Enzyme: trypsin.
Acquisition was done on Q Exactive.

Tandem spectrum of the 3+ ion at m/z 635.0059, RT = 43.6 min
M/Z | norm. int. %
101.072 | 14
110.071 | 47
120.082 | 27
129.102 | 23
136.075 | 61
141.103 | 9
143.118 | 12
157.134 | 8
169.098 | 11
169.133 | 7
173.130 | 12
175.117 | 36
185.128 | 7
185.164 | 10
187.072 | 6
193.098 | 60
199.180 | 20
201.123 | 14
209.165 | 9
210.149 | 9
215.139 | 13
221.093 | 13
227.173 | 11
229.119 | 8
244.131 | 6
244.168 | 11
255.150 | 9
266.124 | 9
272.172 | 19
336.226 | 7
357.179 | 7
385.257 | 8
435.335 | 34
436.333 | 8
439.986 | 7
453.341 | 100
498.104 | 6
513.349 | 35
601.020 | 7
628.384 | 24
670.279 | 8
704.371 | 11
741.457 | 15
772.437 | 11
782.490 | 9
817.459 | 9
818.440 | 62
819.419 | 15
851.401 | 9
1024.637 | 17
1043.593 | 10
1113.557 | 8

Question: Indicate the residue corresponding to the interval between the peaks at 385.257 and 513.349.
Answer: The gap equals 128.092 and corresponds to lysine (K), which has a residue mass of 128.095.

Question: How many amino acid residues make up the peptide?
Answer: Length: 16 residues.

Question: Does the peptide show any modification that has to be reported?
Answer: No reportable modification.

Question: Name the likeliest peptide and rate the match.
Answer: GYTEYHQLGLIDKLPR (prob. 0.99)

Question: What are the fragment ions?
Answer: 136.075 [imm(Y)]; 193.098 [a2]; 110.071 [imm(H)]; 175.117 [y1]; 513.349 [y4]; 628.384 [y5]; 272.172 [y2]; 1024.637 [y9]; 741.457 [y6]; 101.072 [imm(Q)]; 221.093 [b2]; 255.150 [y2-NH3]; 385.257 [y3]